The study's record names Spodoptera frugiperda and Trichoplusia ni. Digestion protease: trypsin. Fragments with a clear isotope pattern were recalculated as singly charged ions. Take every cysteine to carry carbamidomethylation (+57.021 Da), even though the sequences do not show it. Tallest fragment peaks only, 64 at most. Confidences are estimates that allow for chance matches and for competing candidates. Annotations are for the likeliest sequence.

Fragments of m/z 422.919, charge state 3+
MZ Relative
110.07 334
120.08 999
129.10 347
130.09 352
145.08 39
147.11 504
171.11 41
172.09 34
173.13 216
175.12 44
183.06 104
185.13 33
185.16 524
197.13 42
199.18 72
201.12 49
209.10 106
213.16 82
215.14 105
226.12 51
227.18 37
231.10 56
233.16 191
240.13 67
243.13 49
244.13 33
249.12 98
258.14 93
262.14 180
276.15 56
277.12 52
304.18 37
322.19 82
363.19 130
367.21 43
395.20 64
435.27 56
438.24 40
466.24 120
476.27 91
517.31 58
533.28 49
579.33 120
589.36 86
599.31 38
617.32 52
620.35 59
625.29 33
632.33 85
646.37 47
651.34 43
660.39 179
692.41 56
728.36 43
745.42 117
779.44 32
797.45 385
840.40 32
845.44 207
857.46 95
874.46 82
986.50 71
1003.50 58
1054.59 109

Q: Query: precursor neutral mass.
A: Neutral mass = 3 × (m/z − 1.00728) = 1265.735 Da.

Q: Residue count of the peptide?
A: 12 residues.

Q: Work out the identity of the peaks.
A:
* 110.07 = H immonium
* 129.10 = y1-H2O
* 130.09 = y1-NH3
* 147.11 = y1
* 171.11 = int(LG)
* 173.13 = int(SI-CO)
* 185.13 = int(AI)
* 185.16 = a2
* 197.13 = int(LT-H2O)
* 199.18 = int(IL-CO)
* 201.12 = int(SI)
* 209.10 = int(HA)
* 213.16 = b2
* 215.14 = int(LT)
* 227.18 = int(IL)
* 240.13 = int(LGS-H2O)
* 244.13 = y2-H2O
* 258.14 = int(LGS)
* 262.14 = y2
* 322.19 = y6-NH3^2
* 363.19 = y3
* 395.20 = int(GSIH)
* 435.27 = int(IHAI)
* 476.27 = y4
* 589.36 = y5
* 660.39 = y6
* 779.44 = y7-H2O
* 797.45 = y7
* 1054.59 = y10

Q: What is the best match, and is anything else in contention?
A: VLGSIHAILTDK (very high, 99%)

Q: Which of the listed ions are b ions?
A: b2.

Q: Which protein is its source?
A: SFRICE002285.2 (SFRICE002285.2, A0A2H1WPA6, Spodoptera frugiperda), residues 61 to 72; the same sequence is also encoded elsewhere (other genes: 1).

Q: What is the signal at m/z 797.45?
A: That's y7 at m/z 797.45, in other words the last 7 residues (HAILTDK), charge 1+.

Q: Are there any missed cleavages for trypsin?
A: No site was missed.